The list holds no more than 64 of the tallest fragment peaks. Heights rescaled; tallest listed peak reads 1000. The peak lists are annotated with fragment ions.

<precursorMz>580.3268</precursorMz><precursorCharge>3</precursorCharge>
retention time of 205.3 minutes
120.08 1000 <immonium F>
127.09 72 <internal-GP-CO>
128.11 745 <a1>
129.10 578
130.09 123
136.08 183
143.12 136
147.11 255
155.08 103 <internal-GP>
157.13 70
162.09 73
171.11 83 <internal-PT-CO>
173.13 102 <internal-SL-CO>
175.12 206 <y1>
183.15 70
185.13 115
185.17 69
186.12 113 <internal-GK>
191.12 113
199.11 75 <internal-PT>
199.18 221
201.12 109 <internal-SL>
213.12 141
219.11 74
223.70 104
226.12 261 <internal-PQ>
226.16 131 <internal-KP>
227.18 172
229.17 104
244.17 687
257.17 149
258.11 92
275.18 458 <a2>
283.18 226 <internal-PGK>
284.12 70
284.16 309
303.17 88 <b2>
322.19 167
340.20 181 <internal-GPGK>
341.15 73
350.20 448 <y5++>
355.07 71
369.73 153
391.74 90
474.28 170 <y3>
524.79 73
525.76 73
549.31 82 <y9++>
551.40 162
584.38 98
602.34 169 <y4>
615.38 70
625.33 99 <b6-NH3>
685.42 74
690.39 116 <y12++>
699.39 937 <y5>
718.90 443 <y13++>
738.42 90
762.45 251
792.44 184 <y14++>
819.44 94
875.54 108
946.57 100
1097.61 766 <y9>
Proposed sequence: [Acetyl]-LFGPGKPTSLPQIWR
Assignment confidence: probable
Modifications: acetylation on the N-terminus
Chemical formula: C83H127N21O20
Calculated monoisotopic mass: 1737.9566 Da
Neutral mass: 1737.959 Da

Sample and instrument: The sample was taken from Drosophila melanogaster. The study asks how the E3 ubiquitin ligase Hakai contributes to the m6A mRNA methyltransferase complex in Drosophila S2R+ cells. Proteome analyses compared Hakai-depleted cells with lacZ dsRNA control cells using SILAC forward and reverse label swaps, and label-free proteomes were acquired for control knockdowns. Sample conditions: strain: S2R+; material: cells; genotype: control knockdown (lacZ dsRNA). Protein cleavage by trypsin. Instrument = Q Exactive Plus; fragmentation = HCD.